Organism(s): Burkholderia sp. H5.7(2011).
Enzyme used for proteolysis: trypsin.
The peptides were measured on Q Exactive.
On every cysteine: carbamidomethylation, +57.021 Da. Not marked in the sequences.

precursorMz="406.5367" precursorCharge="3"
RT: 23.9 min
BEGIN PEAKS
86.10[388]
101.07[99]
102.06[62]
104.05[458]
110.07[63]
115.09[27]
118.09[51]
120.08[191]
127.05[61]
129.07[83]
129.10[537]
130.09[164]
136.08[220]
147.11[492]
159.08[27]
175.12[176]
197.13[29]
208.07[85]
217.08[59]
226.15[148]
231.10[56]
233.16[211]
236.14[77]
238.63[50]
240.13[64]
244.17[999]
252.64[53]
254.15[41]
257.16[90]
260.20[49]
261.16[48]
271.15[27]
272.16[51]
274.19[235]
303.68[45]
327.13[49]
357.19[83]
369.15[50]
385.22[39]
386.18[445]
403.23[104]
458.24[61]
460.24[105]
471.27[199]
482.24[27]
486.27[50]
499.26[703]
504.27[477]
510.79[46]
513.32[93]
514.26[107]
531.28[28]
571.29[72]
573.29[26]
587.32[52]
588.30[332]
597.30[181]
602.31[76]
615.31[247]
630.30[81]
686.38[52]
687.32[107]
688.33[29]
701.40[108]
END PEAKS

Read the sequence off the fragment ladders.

The precursor at m/z 406.5367, charge 3+, has a neutral mass of 1216.588 Da.

y series read C-terminus first; origin at water plus a proton (19.018):
y1 147.11: +128.09 = K
y2 244.17: +97.06 = P
y4 460.24: +216.07 = perhaps D + T, or E + S (order unknown)
y5 531.28: +71.04 = A
y6 588.30: +57.02 = G
Whole peptide (MH+) minus the last y ion: 629.30 = unidentified residues

We read the b series from the N-terminus, starting from a proton (1.007):
b2 271.15: +270.14 = perhaps N + R (order unknown)
b3 386.18: +115.03 = D
b4 499.26: +113.08 = L/I
b5 630.30: +131.04 = M

From these steps alone: [270.14 Da]DLMGA[216.07 Da]PK. Read L as L or I.

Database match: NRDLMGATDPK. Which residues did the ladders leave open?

270.14 = NR (calculated 270.144)
216.07 = TD (calculated 216.075)
Whole peptide: calculated 1216.587 Da, measured 1216.588.

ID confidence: 0.99
Ion assignments: 244.17 = y2, 499.26 = b4, 129.10 = y1-H2O, 147.11 = y1, 104.05 = M immonium, 386.18 = b3, 86.10 = L/I immonium, 588.30 = y6, 471.27 = a4, 130.09 = y1-NH3, 226.15 = y2-H2O, 460.24 = y4, 101.07 = int(GA-CO), 129.07 = int(GA), 630.30 = b5, 602.31 = a5, 217.08 = int(TD), 369.15 = b3-NH3, 385.22 = int(RDL), 531.28 = y5, 271.15 = b2, 482.24 = b4-NH3